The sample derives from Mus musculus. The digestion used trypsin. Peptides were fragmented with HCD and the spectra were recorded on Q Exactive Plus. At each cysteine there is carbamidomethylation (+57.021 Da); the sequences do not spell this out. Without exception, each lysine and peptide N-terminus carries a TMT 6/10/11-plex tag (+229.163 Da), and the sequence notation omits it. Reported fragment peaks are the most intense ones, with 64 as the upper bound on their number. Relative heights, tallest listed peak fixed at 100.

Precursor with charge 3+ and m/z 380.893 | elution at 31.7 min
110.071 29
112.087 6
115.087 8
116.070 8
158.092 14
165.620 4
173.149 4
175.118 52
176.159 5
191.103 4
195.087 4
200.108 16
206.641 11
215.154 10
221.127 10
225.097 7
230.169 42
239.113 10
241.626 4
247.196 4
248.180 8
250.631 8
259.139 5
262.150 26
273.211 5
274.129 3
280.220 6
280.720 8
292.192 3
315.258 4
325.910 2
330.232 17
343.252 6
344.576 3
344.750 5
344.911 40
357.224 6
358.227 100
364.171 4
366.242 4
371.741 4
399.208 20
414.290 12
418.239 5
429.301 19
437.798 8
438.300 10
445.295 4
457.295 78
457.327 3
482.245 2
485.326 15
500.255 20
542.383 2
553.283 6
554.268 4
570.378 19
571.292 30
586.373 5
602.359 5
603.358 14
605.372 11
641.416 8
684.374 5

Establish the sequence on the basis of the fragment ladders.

For precursor m/z 380.893 and charge 3+: neutral mass 1139.657 Da.

For the y series, read from the C-terminus and start from water plus a proton (19.018):
y1 175.118: +156.100 = R
y2 262.150: +87.032 = S
y3 399.208: +137.058 = H
y4 500.255: +101.047 = T
y5 571.292: +71.037 = A
y6 684.374: +113.082 = L/I
From the last y ion to the whole peptide (MH+): 456.29 = tentatively A + R, or L/I + N, or Q + V, after taking off the terminal +229.16, order unknown

We read the b series from the N-terminus, starting from a proton (1.007):
b1 358.227: +357.220 = Q with the terminal +229.16
b2 457.295: +99.068 = V
b3 570.378: +113.083 = L/I
b4 641.416: +71.038 = A

The matched sequence, QVLATHSR, has a theoretical mass of 1139.661 Da. Telling L from I takes more than these masses.

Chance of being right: 0.99
Annotation:
110.071,imm H
112.087,imm R-17
158.092,y1-17
175.118,y1
191.103,y3-18^2+
200.108,y3^2+
225.097,int. HS
230.169,cleaved tag
239.113,int. TH
241.626,y4-18^2+
250.631,y4^2+
262.150,y2
330.232,a1
358.227,b1
399.208,y3
429.301,a2
457.295,b2
482.245,y4-18
500.255,y4
542.383,a3
553.283,y5-18
554.268,y5-17
570.378,b3
571.292,y5
641.416,b4
684.374,y6